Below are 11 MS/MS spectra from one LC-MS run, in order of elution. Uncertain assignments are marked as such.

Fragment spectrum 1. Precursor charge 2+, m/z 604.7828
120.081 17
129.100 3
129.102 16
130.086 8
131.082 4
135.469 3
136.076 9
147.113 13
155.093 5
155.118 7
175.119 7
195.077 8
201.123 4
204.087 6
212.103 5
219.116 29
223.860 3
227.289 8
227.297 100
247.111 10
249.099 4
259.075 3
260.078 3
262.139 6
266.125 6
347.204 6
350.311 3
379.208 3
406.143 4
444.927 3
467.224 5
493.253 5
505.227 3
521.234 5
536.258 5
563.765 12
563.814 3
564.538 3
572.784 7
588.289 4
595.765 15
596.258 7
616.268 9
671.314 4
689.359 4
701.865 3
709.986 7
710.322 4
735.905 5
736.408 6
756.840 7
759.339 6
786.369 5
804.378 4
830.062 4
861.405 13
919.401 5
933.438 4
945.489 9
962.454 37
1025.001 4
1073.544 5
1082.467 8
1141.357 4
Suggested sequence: M[Oxidation]VTGDNIN[Deamidated]TAR
Conf.: 0.50
Alternative assignments: M[Oxidation]VTGDN[Deamidated]INTAR, 0.45
These differ only in where the modification sits.
Interpreted peaks for the leading candidate: y1 = 175.12; y3 = 347.20; y6 = 689.36; y7 = 804.38; y8 = 861.41; y9 = 962.45; b2 = 247.11; y7-H2O = 786.37; a2 = 219.12; prec-CH4SO^2 = 572.78

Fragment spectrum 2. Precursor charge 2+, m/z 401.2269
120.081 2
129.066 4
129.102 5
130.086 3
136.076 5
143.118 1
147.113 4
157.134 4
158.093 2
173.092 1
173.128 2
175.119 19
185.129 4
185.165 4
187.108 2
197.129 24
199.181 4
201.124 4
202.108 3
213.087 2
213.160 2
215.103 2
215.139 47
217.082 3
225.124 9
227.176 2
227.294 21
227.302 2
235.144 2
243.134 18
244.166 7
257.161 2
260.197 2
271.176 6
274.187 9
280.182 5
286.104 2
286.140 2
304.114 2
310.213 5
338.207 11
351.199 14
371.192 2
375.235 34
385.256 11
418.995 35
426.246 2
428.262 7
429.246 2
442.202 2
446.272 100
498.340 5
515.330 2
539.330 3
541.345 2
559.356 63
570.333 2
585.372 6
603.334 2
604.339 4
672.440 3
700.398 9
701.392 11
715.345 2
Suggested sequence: TN[Deamidated]SLPLR
Conf.: 0.80
Interpreted peaks: y1 = 175.12; y3 = 385.26; y4 = 498.34; y5 = 585.37; y6 = 700.40; b2 = 217.08; b3 = 304.11; y1-NH3 = 158.09; y2-NH3 = 271.18; b3-H2O = 286.10

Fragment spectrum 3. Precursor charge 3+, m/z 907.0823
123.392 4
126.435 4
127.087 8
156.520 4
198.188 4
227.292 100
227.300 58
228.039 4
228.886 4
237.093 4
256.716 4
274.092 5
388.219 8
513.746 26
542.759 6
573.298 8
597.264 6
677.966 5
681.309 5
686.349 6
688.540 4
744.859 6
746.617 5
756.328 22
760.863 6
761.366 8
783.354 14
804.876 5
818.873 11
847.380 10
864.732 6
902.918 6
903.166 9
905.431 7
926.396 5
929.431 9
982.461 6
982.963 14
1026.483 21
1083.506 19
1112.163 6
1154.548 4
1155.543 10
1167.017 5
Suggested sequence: GAP[Oxidation]GDRGEP[Oxidation]GPP[Oxidation]GPAGFAGPP[Oxidation]GADGQP[Oxidation]GAK
Conf.: 0.35
Interpreted peaks: y4 = 388.22; y6 = 573.30; y10 = 929.43; y11 = 1026.48; y11^2 = 513.75; y12 = 1083.51; y13 = 1154.55; y22^2 = 982.46; b8 = 756.33; b10 = 926.40; b13^2 = 597.26; b15^2 = 681.31; b17^2 = 783.35; b18^2 = 818.87; b19^2 = 847.38; y22^2+i = 982.96

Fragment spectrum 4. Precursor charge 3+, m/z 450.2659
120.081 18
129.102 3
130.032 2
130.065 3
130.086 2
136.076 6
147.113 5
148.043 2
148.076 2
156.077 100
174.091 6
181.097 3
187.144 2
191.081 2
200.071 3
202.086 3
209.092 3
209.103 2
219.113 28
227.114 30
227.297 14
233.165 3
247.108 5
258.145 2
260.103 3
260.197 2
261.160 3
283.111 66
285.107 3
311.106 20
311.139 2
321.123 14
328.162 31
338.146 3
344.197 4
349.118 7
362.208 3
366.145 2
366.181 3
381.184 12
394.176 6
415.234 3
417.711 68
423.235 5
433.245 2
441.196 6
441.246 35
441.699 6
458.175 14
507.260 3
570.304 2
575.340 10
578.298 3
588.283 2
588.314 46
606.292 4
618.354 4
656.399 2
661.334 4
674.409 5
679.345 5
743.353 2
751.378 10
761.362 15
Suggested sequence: ITEVIHGEPIIK
Conf.: 0.45
Interpreted peaks: y1 = 147.11; y2 = 260.20; y3^2 = 187.14; y6 = 656.40; y11^2 = 618.35; y1-H2O = 129.10; y1-NH3 = 130.09

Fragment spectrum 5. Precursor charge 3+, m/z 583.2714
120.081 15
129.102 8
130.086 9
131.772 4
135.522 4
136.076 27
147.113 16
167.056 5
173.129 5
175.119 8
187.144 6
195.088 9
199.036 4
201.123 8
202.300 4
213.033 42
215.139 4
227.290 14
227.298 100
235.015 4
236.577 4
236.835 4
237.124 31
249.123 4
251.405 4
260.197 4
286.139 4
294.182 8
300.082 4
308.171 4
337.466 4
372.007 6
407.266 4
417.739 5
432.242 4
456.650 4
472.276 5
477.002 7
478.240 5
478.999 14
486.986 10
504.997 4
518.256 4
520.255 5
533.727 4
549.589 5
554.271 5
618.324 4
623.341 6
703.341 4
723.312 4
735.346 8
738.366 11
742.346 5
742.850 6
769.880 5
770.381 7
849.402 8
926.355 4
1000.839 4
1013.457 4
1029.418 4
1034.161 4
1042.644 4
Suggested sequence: TYGHLYM[Oxidation]QN[Deamidated]SELFK
Conf.: 0.98
Formula: C79H114N18O25S | Precursor mass error: +0.0 ppm | Share of listed intensity explained: 32% | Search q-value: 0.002
Interpreted peaks: y1 = 147.11; y2 = 294.18; y3 = 407.27; y5 = 623.34; y6 = 738.37; y8 = 1013.46; y12^2 = 742.35; y13^3 = 549.59; b6 = 735.35; y1-H2O = 129.10; y1-NH3 = 130.09; y7-NH3 = 849.40; b5-H2O = 554.27; a2 = 237.12; int GHL = 308.17; imm(F) = 120.08; imm(Y) = 136.08; y12^2+i = 742.85

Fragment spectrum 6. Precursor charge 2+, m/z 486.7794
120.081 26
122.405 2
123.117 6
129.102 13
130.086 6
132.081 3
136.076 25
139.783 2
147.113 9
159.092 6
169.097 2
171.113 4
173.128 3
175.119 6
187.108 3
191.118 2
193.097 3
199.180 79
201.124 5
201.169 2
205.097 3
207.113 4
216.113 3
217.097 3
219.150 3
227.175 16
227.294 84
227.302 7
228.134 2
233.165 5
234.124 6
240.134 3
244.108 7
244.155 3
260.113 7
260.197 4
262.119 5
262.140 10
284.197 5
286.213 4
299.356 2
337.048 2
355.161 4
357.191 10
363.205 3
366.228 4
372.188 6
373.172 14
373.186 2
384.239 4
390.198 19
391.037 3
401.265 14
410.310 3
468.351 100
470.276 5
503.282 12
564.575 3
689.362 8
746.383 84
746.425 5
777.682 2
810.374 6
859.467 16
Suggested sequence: LLGWIQN[Deamidated]K
Conf.: 0.99
Formula: C46H73N11O12 | Precursor mass error: +0.2 ppm | Share of listed intensity explained: 44% | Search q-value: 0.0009
Interpreted peaks: y1 = 147.11; y2 = 262.14; y3 = 390.20; y4 = 503.28; y5 = 689.36; y6 = 746.38; y7 = 859.47; b2 = 227.18; b3 = 284.20; b4 = 470.28; y1-H2O = 129.10; y1-NH3 = 130.09; y3-H2O = 372.19; y3-NH3 = 373.17; a2 = 199.18; int LGW = 357.19; imm(W) = 159.09

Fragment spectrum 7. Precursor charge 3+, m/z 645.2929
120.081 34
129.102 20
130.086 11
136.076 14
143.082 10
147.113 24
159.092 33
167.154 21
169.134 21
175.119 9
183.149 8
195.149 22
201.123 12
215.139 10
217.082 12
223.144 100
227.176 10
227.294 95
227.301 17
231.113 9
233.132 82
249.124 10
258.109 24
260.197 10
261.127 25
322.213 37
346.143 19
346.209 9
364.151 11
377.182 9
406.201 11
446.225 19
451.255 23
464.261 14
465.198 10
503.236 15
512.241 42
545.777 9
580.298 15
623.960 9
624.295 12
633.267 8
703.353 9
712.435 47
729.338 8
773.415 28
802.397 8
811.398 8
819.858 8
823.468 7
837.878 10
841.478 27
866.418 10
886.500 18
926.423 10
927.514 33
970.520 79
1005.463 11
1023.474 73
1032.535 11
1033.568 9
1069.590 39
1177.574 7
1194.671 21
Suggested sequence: M[Oxidation]ISEFTWPN[Deamidated]HDLPSDK
Conf.: 0.90
Formula: C86H124N20O29S | Precursor mass error: +0.3 ppm | Share of listed intensity explained: 35% | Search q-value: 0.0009
Interpreted peaks: y1 = 147.11; y4 = 446.23; y7 = 811.40; y7^2 = 406.20; y8 = 926.42; y9 = 1023.47; y9^2 = 512.24; y12^2 = 729.34; b2 = 261.13; y1-H2O = 129.10; y1-NH3 = 130.09; y9-H2O = 1005.46; y9-H2O^2 = 503.24; a2 = 233.13; prec-CH4SO^3 = 623.96; int SEF-H2O = 346.14; int SEF = 364.15; int SEFT = 465.20; imm(F) = 120.08; imm(W) = 159.09; prec-CH4SO^3+i = 624.30

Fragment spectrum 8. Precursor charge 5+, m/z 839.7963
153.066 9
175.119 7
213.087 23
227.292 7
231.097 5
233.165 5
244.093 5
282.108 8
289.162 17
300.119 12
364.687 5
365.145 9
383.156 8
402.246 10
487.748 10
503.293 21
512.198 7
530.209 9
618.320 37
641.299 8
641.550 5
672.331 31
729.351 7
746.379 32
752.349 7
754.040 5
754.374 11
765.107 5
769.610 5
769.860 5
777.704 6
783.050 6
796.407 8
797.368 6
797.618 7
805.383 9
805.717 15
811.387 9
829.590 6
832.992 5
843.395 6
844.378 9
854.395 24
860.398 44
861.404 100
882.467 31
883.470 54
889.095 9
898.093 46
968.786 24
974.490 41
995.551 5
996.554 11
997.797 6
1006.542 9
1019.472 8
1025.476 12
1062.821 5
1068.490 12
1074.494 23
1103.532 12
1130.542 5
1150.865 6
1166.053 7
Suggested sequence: EQGLRDIASTPHELYRN[Deamidated]DYATM[Oxidation]LPDSTEIDQDTINR
Conf.: 0.70
Interpreted peaks: y1 = 175.12; y2 = 289.16; y3 = 402.25; y4 = 503.29; y5 = 618.32; y6 = 746.38; y7 = 861.40; y8 = 974.49; y8^2 = 487.75; y9 = 1103.53; y13^2 = 752.35; b8 = 883.47; b19^2 = 1130.54; b20^2 = 1166.05; b20^3 = 777.70; b21^3 = 811.39; b22^3 = 860.40; b23^3 = 898.09; b25^3 = 968.79; b26^3 = 997.80; b28^3 = 1074.49; y6-NH3 = 729.35; y6-H2O^2 = 364.69; y7-H2O = 843.40; y7-NH3 = 844.38; int PD = 213.09; int TE = 231.10; int DQ = 244.09; int PDS-H2O = 282.11; int PDS = 300.12; int PDSTE = 530.21; int PHELYR = 796.41

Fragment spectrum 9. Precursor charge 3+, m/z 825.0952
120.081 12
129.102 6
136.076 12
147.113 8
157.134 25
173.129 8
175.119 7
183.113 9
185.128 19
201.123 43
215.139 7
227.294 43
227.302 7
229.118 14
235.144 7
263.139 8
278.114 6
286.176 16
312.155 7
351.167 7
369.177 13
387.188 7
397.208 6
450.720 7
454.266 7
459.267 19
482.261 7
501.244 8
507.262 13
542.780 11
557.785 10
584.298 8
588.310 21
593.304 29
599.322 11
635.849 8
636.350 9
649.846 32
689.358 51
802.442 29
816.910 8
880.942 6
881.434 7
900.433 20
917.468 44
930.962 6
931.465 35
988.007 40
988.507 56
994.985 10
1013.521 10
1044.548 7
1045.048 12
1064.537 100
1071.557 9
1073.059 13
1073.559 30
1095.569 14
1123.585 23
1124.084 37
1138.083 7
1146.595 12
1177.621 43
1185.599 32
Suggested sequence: EVTGIITQGARN[Deamidated]FGSVQFVASYK
Conf.: 0.30
Alternative assignments: EVTGIITQGARNFGSVQ[Deamidated]FVASYK, 0.15; EVTGIITQ[Deamidated]GARNFGSVQFVASYK, 0.05
These differ only in where the modification sits.
Interpreted peaks for the leading candidate: y1 = 147.11; y3 = 397.21; y17^2 = 930.96; b2 = 229.12; b4 = 387.19; y1-H2O = 129.10; b3-H2O = 312.16; b4-H2O = 369.18; b5-H2O = 482.26; b21-H2O^2 = 1073.56; a2 = 201.12; imm(F) = 120.08; imm(Y) = 136.08

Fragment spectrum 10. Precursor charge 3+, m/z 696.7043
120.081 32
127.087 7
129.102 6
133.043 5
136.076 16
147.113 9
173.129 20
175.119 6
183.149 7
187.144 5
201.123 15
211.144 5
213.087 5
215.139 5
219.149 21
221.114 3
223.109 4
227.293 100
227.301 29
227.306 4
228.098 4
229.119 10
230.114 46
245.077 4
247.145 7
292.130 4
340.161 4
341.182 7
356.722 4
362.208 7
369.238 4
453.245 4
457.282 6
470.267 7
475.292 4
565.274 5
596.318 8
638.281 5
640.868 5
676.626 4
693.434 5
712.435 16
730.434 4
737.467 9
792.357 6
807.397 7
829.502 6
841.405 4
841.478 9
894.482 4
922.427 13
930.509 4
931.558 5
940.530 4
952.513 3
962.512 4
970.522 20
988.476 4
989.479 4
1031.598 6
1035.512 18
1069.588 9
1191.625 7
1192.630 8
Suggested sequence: unassigned

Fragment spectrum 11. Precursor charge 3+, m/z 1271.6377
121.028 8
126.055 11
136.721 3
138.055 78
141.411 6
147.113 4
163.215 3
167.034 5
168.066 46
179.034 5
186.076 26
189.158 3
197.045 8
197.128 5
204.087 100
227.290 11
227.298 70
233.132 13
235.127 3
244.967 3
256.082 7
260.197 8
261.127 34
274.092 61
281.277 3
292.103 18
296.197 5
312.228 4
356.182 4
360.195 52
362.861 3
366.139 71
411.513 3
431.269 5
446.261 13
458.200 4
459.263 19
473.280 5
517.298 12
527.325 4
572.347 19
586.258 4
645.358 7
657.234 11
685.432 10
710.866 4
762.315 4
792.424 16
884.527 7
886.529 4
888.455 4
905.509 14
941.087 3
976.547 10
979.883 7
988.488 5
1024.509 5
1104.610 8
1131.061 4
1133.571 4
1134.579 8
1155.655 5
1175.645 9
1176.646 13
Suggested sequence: M[Oxidation]LVVLLQAN[Deamidated]RDPDAGIDEAQVEQDAQALFQAGELK
Conf.: 0.80
Alternative assignments: M[Oxidation]LVVLLQANRDPDAGIDEAQ[Deamidated]VEQDAQALFQAGELK, 0.05; M[Oxidation]LVVLLQ[Deamidated]ANRDPDAGIDEAQVEQDAQALFQAGELK, 0.05
These differ only in where the modification sits.
Interpreted peaks for the leading candidate: y1 = 147.11; y2 = 260.20; y4 = 446.26; y5 = 517.30; y6 = 645.36; y7 = 792.42; y8 = 905.51; y9 = 976.55; y10 = 1104.61; y11 = 1175.65; b2 = 261.13; b3 = 360.20; b4 = 459.26; b5 = 572.35; b6 = 685.43; b8 = 884.53; b10 = 1155.66; b21^2 = 1133.57; b2-CH4SO = 197.13; b3-CH4SO = 296.20; a2 = 233.13; a4 = 431.27; int LVV = 312.23; int AN[Deamidated]RD = 458.20

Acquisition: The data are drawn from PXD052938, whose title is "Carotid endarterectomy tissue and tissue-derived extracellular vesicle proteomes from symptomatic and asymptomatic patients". Species: Homo sapiens. Digestion: trypsin. For these measurements the instrument was Orbitrap Exploris 480 and fragmentation was done by HCD.